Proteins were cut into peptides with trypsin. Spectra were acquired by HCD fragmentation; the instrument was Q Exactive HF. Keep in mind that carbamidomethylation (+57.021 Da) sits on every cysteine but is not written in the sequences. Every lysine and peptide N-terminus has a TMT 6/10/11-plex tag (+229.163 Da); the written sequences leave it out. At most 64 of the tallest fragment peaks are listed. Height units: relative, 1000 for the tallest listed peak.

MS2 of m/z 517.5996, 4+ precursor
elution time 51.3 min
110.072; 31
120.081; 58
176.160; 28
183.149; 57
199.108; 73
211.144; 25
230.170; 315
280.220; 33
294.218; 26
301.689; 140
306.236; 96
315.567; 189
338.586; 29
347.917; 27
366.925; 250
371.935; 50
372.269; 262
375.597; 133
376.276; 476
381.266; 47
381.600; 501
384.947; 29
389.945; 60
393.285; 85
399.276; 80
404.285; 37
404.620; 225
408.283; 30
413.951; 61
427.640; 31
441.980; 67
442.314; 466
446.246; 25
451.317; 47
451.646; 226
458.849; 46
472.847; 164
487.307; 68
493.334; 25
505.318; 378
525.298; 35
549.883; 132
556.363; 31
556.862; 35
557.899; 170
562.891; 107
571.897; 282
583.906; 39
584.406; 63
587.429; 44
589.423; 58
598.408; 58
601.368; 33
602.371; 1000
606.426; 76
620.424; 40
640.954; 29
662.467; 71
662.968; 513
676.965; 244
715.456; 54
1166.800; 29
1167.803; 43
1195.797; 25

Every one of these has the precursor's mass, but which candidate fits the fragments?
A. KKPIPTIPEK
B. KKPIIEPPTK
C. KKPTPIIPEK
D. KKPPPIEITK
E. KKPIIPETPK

C, namely KKPTPIIPEK. Tally of matched b and y ions: 12 for A, 6 for B, 16 for C, 7 for D and 6 for E.

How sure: very strong
Annotation: 376.276 = y1; 505.318 = y2; 602.371 = y3; 301.689 = y3²⁺; 715.456 = y4; 587.429 = b1; 294.218 = b1²⁺; 472.847 = b2²⁺; 315.567 = b2³⁺; 347.917 = b3³⁺; 571.897 = b4²⁺; 381.600 = b4³⁺; 620.424 = b5²⁺; 413.951 = b5³⁺; 676.965 = b6²⁺; 451.646 = b6³⁺; 487.307 = y2-H2O; 562.891 = b4-H2O²⁺; 183.149 = int PI-CO; 199.108 = int PT; 211.144 = int PI; 556.363 = int KPT; 230.170 = cleaved tag